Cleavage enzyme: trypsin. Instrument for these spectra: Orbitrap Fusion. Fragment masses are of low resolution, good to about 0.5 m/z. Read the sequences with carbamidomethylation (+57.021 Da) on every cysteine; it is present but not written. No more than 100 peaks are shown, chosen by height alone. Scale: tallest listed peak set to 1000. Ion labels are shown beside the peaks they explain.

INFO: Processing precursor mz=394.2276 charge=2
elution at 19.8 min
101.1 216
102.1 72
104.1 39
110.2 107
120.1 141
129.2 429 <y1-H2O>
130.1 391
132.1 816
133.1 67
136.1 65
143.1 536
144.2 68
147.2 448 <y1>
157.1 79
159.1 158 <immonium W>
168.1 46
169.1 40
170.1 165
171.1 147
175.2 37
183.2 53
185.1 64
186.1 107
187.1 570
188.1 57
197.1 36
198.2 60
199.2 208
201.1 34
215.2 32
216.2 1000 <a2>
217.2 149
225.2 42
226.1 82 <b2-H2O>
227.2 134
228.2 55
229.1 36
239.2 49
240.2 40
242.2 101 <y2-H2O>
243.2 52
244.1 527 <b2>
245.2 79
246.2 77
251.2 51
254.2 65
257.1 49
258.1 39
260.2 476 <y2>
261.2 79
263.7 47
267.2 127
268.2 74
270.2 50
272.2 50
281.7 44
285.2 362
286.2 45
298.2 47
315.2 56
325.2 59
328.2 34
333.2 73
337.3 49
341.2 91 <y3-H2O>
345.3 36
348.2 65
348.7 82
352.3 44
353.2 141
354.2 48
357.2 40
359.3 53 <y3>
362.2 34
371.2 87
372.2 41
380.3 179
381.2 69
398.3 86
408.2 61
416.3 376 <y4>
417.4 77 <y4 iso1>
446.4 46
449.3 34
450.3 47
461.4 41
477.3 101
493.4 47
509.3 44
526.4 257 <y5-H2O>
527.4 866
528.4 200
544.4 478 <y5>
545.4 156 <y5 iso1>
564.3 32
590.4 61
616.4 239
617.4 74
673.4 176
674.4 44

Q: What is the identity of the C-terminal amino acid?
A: Lysine (K)

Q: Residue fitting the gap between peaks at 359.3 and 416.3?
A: A difference of 57.0 is observed; it matches glycine (G), residue mass 57.0.

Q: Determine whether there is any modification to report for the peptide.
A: No modification to report.

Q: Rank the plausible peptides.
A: GWQGVLK
P(correct): 99%

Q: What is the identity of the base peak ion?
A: m/z 216.2, ion a2, the first 2 residues (GW), charge 1+, minus CO.

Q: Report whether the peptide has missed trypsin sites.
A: No missed cleavages.

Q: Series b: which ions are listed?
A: b2.